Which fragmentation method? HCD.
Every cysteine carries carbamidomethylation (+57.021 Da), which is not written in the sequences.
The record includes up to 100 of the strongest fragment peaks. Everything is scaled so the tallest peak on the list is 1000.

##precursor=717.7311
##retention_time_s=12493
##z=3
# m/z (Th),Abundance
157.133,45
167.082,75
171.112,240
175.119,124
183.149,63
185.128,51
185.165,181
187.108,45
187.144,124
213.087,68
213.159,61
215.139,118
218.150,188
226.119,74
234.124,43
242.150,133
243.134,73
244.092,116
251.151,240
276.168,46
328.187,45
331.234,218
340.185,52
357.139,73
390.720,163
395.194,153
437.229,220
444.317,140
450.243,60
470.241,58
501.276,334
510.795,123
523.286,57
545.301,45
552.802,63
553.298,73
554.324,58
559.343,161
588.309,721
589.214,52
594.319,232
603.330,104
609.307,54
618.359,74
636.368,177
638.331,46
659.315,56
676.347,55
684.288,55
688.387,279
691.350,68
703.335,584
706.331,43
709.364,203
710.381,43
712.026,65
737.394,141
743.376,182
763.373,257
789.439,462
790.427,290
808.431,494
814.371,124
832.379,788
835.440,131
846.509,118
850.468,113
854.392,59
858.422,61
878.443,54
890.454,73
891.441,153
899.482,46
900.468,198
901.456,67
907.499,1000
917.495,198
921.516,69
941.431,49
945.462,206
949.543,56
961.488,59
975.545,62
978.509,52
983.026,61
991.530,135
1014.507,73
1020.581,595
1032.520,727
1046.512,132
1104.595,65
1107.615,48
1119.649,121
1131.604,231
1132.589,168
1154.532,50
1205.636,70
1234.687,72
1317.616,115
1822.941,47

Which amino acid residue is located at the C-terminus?
The residue is lysine (K).

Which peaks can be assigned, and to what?
- 218.150: y2 +AK
- 331.234: y3 +L
- 444.317: y4 +I
- 559.343: y5 +D
- 688.387: y6 +E
- 789.439: y7 +T
- 917.495: y8 +Q
- 1032.520: y9 +D
- 1131.604: y10 +V
- 171.112: b2 +VA
- 242.150: b3 +A
- 709.364: b8
- 808.431: b9 +V
- 907.499: b10 +V
- 1020.581: b11 +L
- 510.795: b11^2
- 1119.649: b12 +V
- 1234.687: b13 +D
- 899.482: y8-H2O
- 900.468: y8-NH3
- 450.243: y8-H2O^2
- 1014.507: y9-H2O
- 691.350: b8-H2O
- 790.427: b9-H2O
- 157.133: int(LA-CO)
- 185.128: int(LA)
- 185.165: int(VL-CO)
- 213.159: int(VL)
- 244.092: int(DQ)
- 328.187: int(LVD)

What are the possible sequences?
VAAATGHTVVLVDQTEDILAK
Probability: 99%